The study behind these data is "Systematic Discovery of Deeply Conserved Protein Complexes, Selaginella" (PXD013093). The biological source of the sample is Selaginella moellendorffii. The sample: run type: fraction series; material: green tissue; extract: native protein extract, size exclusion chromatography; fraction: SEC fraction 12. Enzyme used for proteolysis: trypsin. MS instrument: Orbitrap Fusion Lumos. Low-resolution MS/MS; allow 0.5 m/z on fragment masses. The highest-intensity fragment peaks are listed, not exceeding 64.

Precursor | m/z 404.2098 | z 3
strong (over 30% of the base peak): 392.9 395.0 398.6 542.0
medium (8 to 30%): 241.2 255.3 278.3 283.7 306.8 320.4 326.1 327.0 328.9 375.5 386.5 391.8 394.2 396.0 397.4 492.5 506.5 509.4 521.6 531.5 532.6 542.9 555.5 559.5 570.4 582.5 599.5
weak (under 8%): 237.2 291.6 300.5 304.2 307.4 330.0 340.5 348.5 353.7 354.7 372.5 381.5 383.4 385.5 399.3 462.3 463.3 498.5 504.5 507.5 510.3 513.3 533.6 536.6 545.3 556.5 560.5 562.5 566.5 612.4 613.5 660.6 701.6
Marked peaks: y4(2+) (278.3); y5(2+) (306.8); b6(2+) (328.9); y6(2+) (375.5); p-H2O(3+) (398.6); b4 (462.3); y8(2+) (506.5); y9(2+) (542.0); y4 (555.5); b5 (599.5); y5 (612.4)
Ranking:
#1 KAFDHGPWPR: 80%